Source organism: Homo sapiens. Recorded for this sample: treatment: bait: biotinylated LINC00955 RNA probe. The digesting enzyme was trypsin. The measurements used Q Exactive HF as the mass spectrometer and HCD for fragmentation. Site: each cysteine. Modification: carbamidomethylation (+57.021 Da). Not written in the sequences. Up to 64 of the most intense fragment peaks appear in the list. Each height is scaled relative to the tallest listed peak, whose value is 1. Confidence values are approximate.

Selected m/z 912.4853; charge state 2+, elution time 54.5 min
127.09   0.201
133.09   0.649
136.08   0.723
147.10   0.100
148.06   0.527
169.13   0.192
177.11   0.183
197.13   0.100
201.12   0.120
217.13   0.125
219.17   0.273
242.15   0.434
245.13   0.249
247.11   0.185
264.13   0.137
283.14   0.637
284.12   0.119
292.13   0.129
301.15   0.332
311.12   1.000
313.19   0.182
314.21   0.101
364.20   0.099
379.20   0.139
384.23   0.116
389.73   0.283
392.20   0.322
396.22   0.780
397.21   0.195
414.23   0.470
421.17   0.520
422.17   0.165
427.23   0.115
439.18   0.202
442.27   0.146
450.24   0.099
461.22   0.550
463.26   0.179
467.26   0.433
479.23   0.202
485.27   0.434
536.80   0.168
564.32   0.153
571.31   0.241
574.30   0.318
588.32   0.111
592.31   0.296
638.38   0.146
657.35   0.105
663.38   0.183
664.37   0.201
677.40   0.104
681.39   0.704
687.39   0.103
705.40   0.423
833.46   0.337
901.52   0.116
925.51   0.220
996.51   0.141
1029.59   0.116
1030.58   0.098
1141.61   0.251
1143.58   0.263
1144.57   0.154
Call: (carb)-EKLAPVPFFSLLQYE
Confidence: moderate, 80%
Other possibilities: EK(carb)LAPVPFFSLLQYE [very weak, 10%]
Protein's organism: Homo sapiens
Neutral mass: 1822.956 Da
Interpreted peaks (best match):
127.09   0.201 (none)
133.09   0.649 (none)
136.08   0.723 (imm. Y)
147.10   0.100 (none)
148.06   0.527 (y1)
169.13   0.192 (internal-PV-CO)
177.11   0.183 (none)
197.13   0.100 (internal-PV)
201.12   0.120 (internal-SL)
217.13   0.125 (internal-PF-CO)
219.17   0.273 (none)
242.15   0.434 (internal-LQ)
245.13   0.249 (internal-PF)
247.11   0.185 (none)
264.13   0.137 (internal-QY-CO)
283.14   0.637 (b2-H2O)
284.12   0.119 (b2-NH3)
292.13   0.129 (internal-QY)
301.15   0.332 (b2)
311.12   1.000 (y2)
313.19   0.182 (none)
314.21   0.101 (internal-SLL)
364.20   0.099 (none)
379.20   0.139 (none)
384.23   0.116 (none)
389.73   0.283 (b7++)
392.20   0.322 (internal-PFF)
396.22   0.780 (b3-H2O)
397.21   0.195 (b3-NH3)
414.23   0.470 (b3)
421.17   0.520 (y3-H2O)
422.17   0.165 (none)
427.23   0.115 (none)
439.18   0.202 (y3)
442.27   0.146 (internal-SLLQ)
450.24   0.099 (none)
461.22   0.550 (none)
463.26   0.179 (b8++)
467.26   0.433 (b4-H2O)
479.23   0.202 (internal-PFFS)
485.27   0.434 (b4)
536.80   0.168 (b9++)
564.32   0.153 (b5-H2O)
571.31   0.241 (b10-H2O++)
574.30   0.318 (none)
588.32   0.111 (internal-PVPFF)
592.31   0.296 (internal-PFFSL)
638.38   0.146 (none)
657.35   0.105 (none)
663.38   0.183 (b6-H2O)
664.37   0.201 (b6-NH3)
677.40   0.104 (none)
681.39   0.704 (b6)
687.39   0.103 (none)
705.40   0.423 (internal-PFFSLL)
833.46   0.337 (none)
901.52   0.116 (none)
925.51   0.220 (b8)
996.51   0.141 (none)
1029.59   0.116 (none)
1030.58   0.098 (none)
1141.61   0.251 (b10-H2O)
1143.58   0.263 (y9)
1144.57   0.154 (none)